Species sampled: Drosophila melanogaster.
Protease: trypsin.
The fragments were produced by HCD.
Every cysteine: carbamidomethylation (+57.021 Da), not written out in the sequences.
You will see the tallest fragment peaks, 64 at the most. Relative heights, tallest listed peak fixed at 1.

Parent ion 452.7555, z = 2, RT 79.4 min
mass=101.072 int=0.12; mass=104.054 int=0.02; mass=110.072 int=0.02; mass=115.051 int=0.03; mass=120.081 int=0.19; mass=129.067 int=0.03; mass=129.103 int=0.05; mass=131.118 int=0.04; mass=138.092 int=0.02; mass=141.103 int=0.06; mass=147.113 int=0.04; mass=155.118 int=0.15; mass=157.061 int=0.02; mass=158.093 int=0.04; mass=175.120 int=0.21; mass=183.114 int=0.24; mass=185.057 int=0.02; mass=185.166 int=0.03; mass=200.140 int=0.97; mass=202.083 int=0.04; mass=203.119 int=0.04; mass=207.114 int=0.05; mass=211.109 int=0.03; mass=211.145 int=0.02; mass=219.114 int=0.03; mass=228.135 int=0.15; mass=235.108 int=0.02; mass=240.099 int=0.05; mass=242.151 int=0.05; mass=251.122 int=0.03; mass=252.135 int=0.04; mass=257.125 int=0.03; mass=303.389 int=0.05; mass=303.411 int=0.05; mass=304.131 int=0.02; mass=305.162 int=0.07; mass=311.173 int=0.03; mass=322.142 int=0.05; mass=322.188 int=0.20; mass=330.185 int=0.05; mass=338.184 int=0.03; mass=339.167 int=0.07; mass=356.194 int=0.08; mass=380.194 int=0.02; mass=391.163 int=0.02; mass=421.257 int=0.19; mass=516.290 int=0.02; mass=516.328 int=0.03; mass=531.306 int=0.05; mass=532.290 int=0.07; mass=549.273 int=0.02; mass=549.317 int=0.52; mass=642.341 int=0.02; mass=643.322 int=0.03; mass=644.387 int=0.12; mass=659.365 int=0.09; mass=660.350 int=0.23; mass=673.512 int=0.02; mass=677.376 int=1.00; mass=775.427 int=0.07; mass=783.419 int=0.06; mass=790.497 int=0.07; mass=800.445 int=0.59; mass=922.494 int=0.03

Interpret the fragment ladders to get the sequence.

The precursor ion at m/z 452.7555 carries charge 2+, so its neutral mass is 903.496 Da.

y-ion ladder, read starting at the C-terminus, from H2O plus a proton (19.018):
y1 175.120: +156.102 = R
y2 322.188: +147.068 = F
y3 421.257: +99.069 = V
y4 549.317: +128.060 = Q
y5 677.376: +128.059 = Q
MH+ - last y ion: 227.13 = maybe A + R, or L/I + N, or Q + V; order not shown

Series: b; read from: N-terminus; start: a proton (1.007):
b2 228.135: +227.128 = maybe A + R, or L/I + N, or Q + V; order not shown
b3 356.194: +128.059 = Q

Putting the steps together: <227.128>QQVFR. This is not a full sequence.

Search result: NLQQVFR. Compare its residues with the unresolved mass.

The gap of 227.128 is NL, calculated 227.127.
The peptide's calculated mass is 903.493 Da.

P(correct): 0.99
Peak identities:
Q immonium 101.072
F immonium 120.081
y1-NH3 158.093
y1 175.120
a2 200.140
b2-NH3 211.109
b2 228.135
int LQ 242.151
int QQ 257.125
y2-NH3 305.162
y2 322.188
b3-H2O 338.184
b3-NH3 339.167
b3 356.194
y3 421.257
y4-H2O 531.306
y4-NH3 532.290
y4 549.317
y5-NH3 660.350
y5 677.376